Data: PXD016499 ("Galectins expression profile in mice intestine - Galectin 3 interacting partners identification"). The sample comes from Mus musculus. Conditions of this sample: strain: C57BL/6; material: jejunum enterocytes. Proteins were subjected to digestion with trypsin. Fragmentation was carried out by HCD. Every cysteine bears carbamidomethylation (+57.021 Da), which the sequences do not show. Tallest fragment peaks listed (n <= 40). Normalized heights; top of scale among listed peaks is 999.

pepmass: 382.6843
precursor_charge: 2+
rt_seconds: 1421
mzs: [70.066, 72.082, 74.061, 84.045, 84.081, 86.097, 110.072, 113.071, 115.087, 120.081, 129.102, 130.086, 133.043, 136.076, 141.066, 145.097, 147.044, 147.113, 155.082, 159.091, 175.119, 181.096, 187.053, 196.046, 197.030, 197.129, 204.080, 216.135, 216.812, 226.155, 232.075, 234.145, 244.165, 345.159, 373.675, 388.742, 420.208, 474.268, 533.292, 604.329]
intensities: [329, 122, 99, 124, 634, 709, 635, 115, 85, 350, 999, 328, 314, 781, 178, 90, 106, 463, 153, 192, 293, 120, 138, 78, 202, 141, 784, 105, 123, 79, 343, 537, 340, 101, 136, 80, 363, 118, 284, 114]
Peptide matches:
1. CALGESK, 0.98
Chemical formula: C30H53N9O12S
Theoretical neutral mass: 763.3534 Da
Precursor error: +0.8 ppm
Explained intensity: 56%
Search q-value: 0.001
Residues whose order the peaks leave open: G4-E5
Fragment assignments:
y1	147.113
y2	234.145
y4	420.208
y5	533.292
y6	604.329
b2	232.075
b3	345.159
y1-H2O	129.102
y1-NH3	130.086
y2-H2O	216.135
a1	133.043
a2	204.080
prec-H2O²⁺	373.675
E-H2O immonium	84.045
K-NH3 immonium	84.081
L/I immonium	86.097